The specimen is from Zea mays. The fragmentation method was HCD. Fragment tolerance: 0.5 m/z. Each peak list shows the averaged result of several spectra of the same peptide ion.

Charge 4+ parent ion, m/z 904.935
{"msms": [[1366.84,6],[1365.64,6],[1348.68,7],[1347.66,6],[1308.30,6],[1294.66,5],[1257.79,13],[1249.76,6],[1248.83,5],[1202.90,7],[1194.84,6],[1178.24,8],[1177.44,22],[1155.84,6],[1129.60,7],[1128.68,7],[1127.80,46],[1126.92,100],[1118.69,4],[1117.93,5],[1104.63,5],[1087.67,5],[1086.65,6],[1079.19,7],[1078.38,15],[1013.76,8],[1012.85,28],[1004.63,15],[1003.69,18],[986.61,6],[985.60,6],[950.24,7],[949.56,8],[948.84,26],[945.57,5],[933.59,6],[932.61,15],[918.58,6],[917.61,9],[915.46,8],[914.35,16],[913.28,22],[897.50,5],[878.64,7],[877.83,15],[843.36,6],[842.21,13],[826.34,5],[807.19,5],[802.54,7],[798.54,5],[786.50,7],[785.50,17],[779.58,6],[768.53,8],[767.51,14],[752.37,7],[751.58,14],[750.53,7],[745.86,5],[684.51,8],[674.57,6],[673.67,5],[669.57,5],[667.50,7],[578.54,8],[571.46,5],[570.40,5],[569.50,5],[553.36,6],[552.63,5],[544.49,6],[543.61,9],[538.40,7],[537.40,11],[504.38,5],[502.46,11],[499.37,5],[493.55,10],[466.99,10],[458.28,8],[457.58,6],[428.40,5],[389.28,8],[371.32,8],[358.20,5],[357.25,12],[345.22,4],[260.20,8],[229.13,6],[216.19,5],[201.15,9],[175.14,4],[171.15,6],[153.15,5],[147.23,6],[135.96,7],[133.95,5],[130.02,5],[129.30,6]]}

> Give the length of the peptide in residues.
Residue count: 33.

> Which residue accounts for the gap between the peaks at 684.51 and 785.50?
That is a gap of 100.99, so it matches threonine (T) (residue mass 101.05).

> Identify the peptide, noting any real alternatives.
QAHSFLTFATC[Carbamidomethyl]TPMQAAAAAALRAPDSYYDELK, confident, 99%

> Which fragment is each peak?
1126.92 y21++ | 1012.85 y19++ | 948.84 y18++ | 1177.44 y22++ | 913.28 y17++ | 1003.69 b9 or b19++ | 785.50 b7 | 877.83 y16++ | 932.61 b8 or b17++ | 1078.38 y20++ | 751.58 y21+++ | 767.51 b7-H2O | 842.21 y15++ | 502.46 b9++ | 466.99 b8++ | 917.61 y7 | 684.51 b6 | 389.28 y3 | 371.32 y3-H2O | 260.20 y2 | 786.50 b7 iso1 | 1348.68 b12-NH3 | 918.58 y7 iso1 | 985.60 b9-H2O | 1365.64 b12 | 147.23 y1 | 1086.65 b10-H2O | 1366.84 b12 iso1 | 571.46 b5 | 1104.63 b10 | 504.38 y4